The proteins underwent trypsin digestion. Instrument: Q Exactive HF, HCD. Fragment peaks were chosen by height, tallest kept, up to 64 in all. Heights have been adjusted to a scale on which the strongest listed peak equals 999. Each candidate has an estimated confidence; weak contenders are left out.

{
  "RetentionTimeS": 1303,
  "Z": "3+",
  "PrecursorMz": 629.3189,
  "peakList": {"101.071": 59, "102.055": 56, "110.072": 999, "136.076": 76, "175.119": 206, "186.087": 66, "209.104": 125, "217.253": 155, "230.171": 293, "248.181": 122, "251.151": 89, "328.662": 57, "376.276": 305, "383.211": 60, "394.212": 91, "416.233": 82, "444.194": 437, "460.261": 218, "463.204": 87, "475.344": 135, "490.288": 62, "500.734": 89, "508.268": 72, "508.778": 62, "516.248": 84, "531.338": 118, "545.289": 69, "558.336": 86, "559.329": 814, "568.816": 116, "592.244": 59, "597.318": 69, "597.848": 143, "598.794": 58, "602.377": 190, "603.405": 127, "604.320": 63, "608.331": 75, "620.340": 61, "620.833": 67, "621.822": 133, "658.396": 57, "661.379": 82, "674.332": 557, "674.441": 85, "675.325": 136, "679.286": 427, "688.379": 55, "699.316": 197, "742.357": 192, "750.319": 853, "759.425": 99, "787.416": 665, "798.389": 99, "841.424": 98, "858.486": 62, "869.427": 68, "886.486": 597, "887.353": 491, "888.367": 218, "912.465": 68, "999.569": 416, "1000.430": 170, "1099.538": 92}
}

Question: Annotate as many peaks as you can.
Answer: 175.119 is y1 +R | 463.204 is y3 +C[Carbamidomethyl]Q | 592.244 is y4 +E | 679.286 is y5 +S | 750.319 is y6 +A | 444.194 is y7²⁺ +H | 500.734 is y8²⁺ +L | 1099.538 is y9 +V | 545.289 is b3 +[TMT6plex]-NNS | 674.332 is b4 +E | 787.416 is b5 +L | 886.486 is b6 +V | 999.569 is b7 +L | 568.816 is b8²⁺ +H | 858.486 is a6 | 209.104 is int HA | 251.151 is int LH | 101.071 is Imm-Q | 102.055 is Imm-E | 110.072 is Imm-H | 230.171 is whole tag

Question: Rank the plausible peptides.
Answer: [TMT6plex]-NNSELVLHASEC[Carbamidomethyl]QR 99%
Probably mixed in: [TMT6plex]-M[Oxidation]LPTAGQAAVGSGDAHR [z=3] - 490.288 is b2 | 699.316 is y7 | 759.425 is b5 | 798.389 is y8 | 869.427 is y9